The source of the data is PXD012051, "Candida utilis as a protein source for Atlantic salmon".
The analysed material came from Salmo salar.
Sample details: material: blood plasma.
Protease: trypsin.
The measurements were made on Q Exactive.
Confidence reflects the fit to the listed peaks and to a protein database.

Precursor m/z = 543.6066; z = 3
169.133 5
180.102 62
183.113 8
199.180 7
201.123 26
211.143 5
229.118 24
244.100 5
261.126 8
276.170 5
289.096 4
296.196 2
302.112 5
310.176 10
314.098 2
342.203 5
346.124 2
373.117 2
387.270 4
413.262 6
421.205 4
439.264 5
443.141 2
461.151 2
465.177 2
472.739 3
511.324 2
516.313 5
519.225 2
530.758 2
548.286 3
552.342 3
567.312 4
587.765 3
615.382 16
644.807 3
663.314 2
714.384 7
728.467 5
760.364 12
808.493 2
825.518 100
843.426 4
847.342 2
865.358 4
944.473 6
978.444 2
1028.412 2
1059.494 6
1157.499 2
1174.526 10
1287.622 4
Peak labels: 310.18 y2 +YK, 567.31 y4 +KE, 714.38 y5 +F, 843.43 y6 +E, 944.47 y7 +T, 472.74 y7^2+, 1059.49 y8 +D, 1174.53 y9 +D, 587.77 y9^2+, 1287.62 y10 +L, 229.12 b2 +ID, 342.20 b3 +L, 421.21 y3-18, 1157.50 y9-17, 201.12 a2, 346.12 internal DTE, 461.15 internal DDTE
Interpretation: IDLLDDTEFKEYK (prob. 99%)
Modified residues: none
Chemical formula: C74H113N15O26
Calculated monoisotopic mass: 1627.7981 Da
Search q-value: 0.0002
Precursor neutral mass: 1627.798 Da